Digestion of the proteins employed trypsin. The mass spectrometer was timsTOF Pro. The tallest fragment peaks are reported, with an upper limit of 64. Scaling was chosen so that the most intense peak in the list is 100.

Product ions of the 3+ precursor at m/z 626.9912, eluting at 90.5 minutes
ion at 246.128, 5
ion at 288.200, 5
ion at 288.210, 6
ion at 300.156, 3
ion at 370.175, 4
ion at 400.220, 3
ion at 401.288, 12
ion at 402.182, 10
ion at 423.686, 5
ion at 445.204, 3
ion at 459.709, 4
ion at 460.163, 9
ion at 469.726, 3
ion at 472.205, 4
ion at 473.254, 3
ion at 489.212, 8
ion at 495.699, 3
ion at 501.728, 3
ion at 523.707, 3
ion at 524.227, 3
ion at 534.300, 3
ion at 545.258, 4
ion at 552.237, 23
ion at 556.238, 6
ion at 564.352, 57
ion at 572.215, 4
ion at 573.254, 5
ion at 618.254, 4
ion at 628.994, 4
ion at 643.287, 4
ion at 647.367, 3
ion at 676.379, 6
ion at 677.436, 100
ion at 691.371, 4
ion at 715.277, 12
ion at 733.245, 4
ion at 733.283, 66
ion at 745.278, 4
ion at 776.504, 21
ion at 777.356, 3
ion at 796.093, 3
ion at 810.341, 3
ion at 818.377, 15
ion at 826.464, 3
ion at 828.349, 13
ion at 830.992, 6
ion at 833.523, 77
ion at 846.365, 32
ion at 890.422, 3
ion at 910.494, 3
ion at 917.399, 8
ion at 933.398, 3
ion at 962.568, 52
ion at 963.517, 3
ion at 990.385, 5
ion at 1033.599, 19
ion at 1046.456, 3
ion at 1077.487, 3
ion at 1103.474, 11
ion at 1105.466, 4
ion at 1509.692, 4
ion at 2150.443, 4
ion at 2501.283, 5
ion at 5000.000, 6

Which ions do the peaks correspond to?
y5 = 677.436, y7 = 833.523, b6 = 733.283, y4 = 564.352, y8 = 962.568, b7 = 846.365, y6 = 776.504, y9 = 1033.599, a7 = 818.377, b7-18 = 828.349, y3 = 401.288, b6-18 = 715.277, b10 = 1103.474, b3 = 402.182, b4 = 489.212, b8 = 917.399, a2 = 246.128, y2 = 288.200, b5 = 618.254, internal DIA = 300.156, b9 = 1046.456

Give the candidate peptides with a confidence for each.
C[Carbamidomethyl]IQSEDIAEGVLYIIR, probability 99%